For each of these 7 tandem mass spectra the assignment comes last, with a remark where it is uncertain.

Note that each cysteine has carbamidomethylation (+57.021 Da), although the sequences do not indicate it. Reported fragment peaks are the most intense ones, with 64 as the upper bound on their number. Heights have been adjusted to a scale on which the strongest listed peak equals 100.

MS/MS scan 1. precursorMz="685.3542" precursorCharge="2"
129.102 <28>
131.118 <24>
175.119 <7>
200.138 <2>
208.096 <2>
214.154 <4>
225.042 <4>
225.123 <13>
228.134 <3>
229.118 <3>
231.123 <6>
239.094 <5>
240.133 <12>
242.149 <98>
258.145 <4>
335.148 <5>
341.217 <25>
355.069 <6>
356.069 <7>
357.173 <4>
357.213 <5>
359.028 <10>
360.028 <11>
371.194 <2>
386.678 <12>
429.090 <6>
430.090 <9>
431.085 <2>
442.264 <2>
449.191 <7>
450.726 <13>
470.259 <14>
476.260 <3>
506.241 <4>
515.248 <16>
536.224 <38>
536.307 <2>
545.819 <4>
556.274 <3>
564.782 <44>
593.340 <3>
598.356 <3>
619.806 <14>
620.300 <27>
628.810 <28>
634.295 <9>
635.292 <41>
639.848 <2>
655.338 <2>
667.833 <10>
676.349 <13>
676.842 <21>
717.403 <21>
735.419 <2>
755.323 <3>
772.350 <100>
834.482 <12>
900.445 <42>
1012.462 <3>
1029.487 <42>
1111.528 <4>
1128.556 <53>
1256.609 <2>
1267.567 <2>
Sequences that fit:
- IQVEKHVSNCR (confidence 99%)
Source protein: Cell growth-regulating nucleolar protein (Lyar, Q08288)
Species: Mus musculus
Ions assigned:
| m/z | ion |
|---|---|
| 175.119 | y1 |
| 200.138 | internal-QV-CO |
| 214.154 | a2 |
| 225.123 | b2-NH3 |
| 228.134 | internal-QV |
| 229.118 | internal-VE |
| 240.133 | internal-EK-H2O |
| 242.149 | b2 |
| 258.145 | internal-EK |
| 335.148 | y2 |
| 341.217 | b3 |
| 357.173 | internal-QVE |
| 357.213 | internal-VEK |
| 386.678 | y6 2+ |
| 442.264 | a4 |
| 449.191 | y3 |
| 450.726 | y7 2+ |
| 470.259 | b4 |
| 506.241 | y8-H2O 2+ |
| 515.248 | y8 2+ |
| 536.224 | y4 |
| 564.782 | y9 2+ |
| 598.356 | b5 |
| 619.806 | y10-H2O 2+ |
| 620.300 | y10-NH3 2+ |
| 628.810 | y10 2+ |
| 635.292 | y5 |
| 676.349 | parent-H2O 2+ |
| 676.842 | parent-NH3 2+ |
| 717.403 | b6-H2O |
| 735.419 | b6 |
| 755.323 | y6-NH3 |
| 772.350 | y6 |
| 834.482 | b7 |
| 900.445 | y7 |
| 1012.462 | y8-NH3 |
| 1029.487 | y8 |
| 1111.528 | y9-NH3 |
| 1128.556 | y9 |
| 1256.609 | y10 |

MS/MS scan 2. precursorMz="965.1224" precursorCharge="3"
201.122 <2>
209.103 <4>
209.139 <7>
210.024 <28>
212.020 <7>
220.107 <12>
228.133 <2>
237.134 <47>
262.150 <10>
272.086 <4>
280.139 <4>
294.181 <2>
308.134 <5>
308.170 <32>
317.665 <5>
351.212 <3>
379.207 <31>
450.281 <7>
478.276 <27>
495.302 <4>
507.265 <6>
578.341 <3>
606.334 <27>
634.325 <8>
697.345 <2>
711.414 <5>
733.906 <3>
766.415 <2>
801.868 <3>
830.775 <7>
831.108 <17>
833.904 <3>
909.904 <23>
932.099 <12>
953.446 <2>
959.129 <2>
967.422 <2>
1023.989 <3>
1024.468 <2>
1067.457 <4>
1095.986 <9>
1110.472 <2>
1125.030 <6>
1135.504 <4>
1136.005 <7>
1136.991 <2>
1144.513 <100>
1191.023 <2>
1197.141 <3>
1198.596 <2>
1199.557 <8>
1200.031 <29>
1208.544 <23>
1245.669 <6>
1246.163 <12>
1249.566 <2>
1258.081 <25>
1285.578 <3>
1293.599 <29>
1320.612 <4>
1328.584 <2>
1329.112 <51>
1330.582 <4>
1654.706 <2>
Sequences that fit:
- VHAAVQPGSLDSESGIFACAFDRSESR (confidence 99%)
Source protein: Pleiotropic regulator 1 (Plrg1, Q922V4)
Species: Mus musculus
Ions assigned:
| m/z | ion |
|---|---|
| 201.122 | internal-SL |
| 209.103 | internal-HA |
| 209.139 | a2 |
| 228.133 | internal-VQ |
| 237.134 | b2 |
| 262.150 | y2 |
| 280.139 | internal-HAA |
| 308.170 | b3 |
| 317.665 | y5 2+ |
| 351.212 | a4 |
| 379.207 | b4 |
| 450.281 | a5 |
| 478.276 | b5 |
| 578.341 | a6 |
| 606.334 | b6 |
| 634.325 | y5 |
| 801.868 | y14 2+ |
| 909.904 | y16 2+ |
| 932.099 | y26 3+ |
| 1095.986 | y20 2+ |
| 1135.504 | y21-H2O 2+ |
| 1136.005 | y21-NH3 2+ |
| 1144.513 | y21 2+ |
| 1199.557 | b23-H2O 2+ |
| 1249.566 | y23-NH3 2+ |
| 1258.081 | y23 2+ |
| 1293.599 | y24 2+ |
| 1329.112 | y25 2+ |

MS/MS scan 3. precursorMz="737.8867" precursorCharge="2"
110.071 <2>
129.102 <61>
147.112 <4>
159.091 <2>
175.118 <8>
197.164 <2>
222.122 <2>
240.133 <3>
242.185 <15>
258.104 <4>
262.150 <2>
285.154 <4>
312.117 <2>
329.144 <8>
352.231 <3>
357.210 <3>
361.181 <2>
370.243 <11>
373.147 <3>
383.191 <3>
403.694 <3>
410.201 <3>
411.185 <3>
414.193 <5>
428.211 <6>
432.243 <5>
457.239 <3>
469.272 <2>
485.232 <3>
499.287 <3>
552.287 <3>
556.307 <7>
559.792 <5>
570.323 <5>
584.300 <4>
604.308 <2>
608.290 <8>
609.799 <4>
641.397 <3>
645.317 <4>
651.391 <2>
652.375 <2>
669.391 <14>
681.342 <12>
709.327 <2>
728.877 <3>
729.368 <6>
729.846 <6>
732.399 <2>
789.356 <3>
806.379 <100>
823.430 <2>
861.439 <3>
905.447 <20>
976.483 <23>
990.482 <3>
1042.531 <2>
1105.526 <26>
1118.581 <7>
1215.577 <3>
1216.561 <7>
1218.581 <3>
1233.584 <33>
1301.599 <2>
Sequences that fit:
- IKQEAVPSCTVSR (confidence 99%)
Source protein: Krueppel-like factor 4 (Klf4, Q60793)
Species: Mus musculus
Ions assigned:
| m/z | ion |
|---|---|
| 175.118 | y1 |
| 242.185 | b2 |
| 258.104 | internal-QE |
| 262.150 | y2 |
| 329.144 | internal-QEA |
| 352.231 | b3-H2O |
| 370.243 | b3 |
| 403.694 | y7 2+ |
| 428.211 | internal-QEAV |
| 457.239 | internal-KQEA |
| 499.287 | b4 |
| 570.323 | b5 |
| 608.290 | y11-H2O 2+ |
| 641.397 | a6 |
| 669.391 | b6 |
| 681.342 | y12 2+ |
| 709.327 | y6 |
| 728.877 | parent-H2O 2+ |
| 729.368 | parent-NH3 2+ |
| 789.356 | y7-NH3 |
| 806.379 | y7 |
| 905.447 | y8 |
| 976.483 | y9 |
| 1105.526 | y10 |
| 1215.577 | y11-H2O |
| 1216.561 | y11-NH3 |
| 1233.584 | y11 |

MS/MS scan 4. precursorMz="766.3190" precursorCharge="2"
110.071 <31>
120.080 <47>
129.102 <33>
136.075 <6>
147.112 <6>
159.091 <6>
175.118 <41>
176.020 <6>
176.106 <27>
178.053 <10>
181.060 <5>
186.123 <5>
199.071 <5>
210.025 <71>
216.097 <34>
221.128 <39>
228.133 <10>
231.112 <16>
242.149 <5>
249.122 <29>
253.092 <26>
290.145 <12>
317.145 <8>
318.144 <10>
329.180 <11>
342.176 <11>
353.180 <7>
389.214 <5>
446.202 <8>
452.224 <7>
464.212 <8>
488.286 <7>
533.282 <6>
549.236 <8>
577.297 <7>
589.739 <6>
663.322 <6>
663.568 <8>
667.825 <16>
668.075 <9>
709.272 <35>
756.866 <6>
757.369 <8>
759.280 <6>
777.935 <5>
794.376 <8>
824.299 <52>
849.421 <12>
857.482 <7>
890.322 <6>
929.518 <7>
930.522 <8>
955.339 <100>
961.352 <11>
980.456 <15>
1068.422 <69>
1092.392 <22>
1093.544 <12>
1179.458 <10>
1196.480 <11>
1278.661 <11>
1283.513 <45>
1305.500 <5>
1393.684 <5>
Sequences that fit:
- FTSQLMDCCVDR (confidence 99%)
Source protein: Origin recognition complex subunit 3 (Orc3, Q9JK30)
Species: Mus musculus
Ions assigned:
| m/z | ion |
|---|---|
| 120.080 | Imm-F |
| 175.118 | y1 |
| 216.097 | internal-SQ |
| 221.128 | a2 |
| 231.112 | b2-H2O |
| 242.149 | internal-QL |
| 249.122 | b2 |
| 290.145 | y2 |
| 317.145 | internal-TSQ |
| 318.144 | b3-H2O |
| 329.180 | internal-SQL |
| 389.214 | y3 |
| 446.202 | b4-H2O |
| 464.212 | b4 |
| 577.297 | b5 |
| 589.739 | y9-H2O 2+ |
| 709.272 | y5 |
| 824.299 | y6 |
| 955.339 | y7 |
| 1068.422 | y8 |
| 1179.458 | y9-NH3 |
| 1196.480 | y9 |
| 1283.513 | y10 |

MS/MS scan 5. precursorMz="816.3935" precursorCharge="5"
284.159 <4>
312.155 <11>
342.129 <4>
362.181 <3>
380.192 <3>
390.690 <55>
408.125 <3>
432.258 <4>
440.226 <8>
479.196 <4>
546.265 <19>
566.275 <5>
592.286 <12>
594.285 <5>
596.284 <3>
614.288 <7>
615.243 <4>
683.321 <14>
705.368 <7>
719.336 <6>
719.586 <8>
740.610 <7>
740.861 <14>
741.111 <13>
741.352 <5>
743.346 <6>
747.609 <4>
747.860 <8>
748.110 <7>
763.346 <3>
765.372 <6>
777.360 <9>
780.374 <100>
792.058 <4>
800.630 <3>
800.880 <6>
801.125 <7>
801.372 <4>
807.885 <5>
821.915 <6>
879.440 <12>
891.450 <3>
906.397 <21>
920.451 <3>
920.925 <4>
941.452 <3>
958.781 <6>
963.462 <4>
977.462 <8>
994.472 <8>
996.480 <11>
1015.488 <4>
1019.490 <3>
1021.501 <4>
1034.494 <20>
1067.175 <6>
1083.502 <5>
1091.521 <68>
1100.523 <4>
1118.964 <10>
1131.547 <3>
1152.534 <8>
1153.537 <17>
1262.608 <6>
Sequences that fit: no reliable match

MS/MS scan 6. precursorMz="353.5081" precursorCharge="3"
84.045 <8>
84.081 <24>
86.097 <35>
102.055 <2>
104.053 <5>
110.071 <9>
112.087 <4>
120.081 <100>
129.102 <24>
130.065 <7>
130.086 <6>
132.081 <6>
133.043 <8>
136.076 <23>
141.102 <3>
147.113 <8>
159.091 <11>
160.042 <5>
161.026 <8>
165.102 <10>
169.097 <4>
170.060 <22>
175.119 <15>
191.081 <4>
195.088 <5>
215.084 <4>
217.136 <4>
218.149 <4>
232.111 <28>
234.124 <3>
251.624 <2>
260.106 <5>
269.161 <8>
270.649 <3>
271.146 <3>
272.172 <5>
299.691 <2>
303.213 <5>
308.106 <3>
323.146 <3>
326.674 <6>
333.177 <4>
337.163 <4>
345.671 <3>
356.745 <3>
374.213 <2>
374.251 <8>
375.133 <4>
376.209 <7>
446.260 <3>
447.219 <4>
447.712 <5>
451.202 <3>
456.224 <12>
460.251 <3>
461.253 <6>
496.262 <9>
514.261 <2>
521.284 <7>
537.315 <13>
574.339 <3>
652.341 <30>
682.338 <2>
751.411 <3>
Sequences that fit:
- FCVDYAKR (confidence 99%)
Source protein: DNA ligase 3 (Lig3, P97386)
Species: Mus musculus
Ions assigned:
| m/z | ion |
|---|---|
| 84.081 | Imm-K-NH3 |
| 112.087 | Imm-R-NH3 |
| 120.081 | Imm-F |
| 133.043 | Imm-C(cam) |
| 136.076 | Imm-Y |
| 175.119 | y1 |
| 232.111 | internal-CV-CO |
| 260.106 | internal-CV |
| 269.161 | y4 2+ |
| 303.213 | y2 |
| 308.106 | b2 |
| 326.674 | y5 2+ |
| 374.251 | y3 |
| 375.133 | internal-CVD |
| 376.209 | y6 2+ |
| 447.219 | y7-H2O 2+ |
| 447.712 | y7-NH3 2+ |
| 456.224 | y7 2+ |
| 537.315 | y4 |
| 652.341 | y5 |
| 751.411 | y6 |

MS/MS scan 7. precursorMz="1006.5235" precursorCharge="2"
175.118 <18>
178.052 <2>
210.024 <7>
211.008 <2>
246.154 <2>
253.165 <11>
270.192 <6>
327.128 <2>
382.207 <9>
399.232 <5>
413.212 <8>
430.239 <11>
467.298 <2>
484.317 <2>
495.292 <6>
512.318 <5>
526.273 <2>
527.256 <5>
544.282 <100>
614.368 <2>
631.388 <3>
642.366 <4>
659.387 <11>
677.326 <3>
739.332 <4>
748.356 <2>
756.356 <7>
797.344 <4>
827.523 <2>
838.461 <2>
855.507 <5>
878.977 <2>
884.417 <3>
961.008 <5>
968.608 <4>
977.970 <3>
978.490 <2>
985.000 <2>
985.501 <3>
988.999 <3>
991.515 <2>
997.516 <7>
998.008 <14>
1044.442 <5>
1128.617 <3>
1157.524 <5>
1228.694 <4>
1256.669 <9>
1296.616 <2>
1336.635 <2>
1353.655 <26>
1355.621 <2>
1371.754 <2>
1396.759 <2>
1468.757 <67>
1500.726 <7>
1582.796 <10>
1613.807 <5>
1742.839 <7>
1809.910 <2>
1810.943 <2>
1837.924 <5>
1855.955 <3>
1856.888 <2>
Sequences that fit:
- LRELFPVLCQPDNPSAR (confidence 99%)
Source protein: ATP-dependent RNA helicase DHX8 (Dhx8, A2A4P0)
Species: Mus musculus
Ions assigned:
| m/z | ion |
|---|---|
| 175.118 | y1 |
| 246.154 | y2 |
| 253.165 | b2-NH3 |
| 270.192 | b2 |
| 327.128 | internal-PDN |
| 382.207 | b3-NH3 |
| 399.232 | b3 |
| 413.212 | y4-NH3 |
| 430.239 | y4 |
| 484.317 | a4 |
| 495.292 | b4-NH3 |
| 512.318 | b4 |
| 526.273 | y5-H2O |
| 527.256 | y5-NH3 |
| 544.282 | y5 |
| 631.388 | a5 |
| 642.366 | b5-NH3 |
| 659.387 | b5 |
| 677.326 | y12 2+ |
| 739.332 | y7-NH3 |
| 756.356 | y7 |
| 855.507 | b7 |
| 884.417 | y8 |
| 997.516 | parent-H2O 2+ |
| 998.008 | parent-NH3 2+ |
| 1044.442 | y9 |
| 1128.617 | b9 |
| 1157.524 | y10 |
| 1228.694 | a10 |
| 1256.669 | b10 |
| 1336.635 | y12-NH3 |
| 1353.655 | y12 |
| 1468.757 | b12 |
| 1500.726 | y13 |
| 1582.796 | b13 |
| 1613.807 | y14 |
| 1742.839 | y15 |
| 1809.910 | a16 |
| 1837.924 | b16 |

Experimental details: The origin of the sample is Mus musculus. The data come from Q Exactive Plus.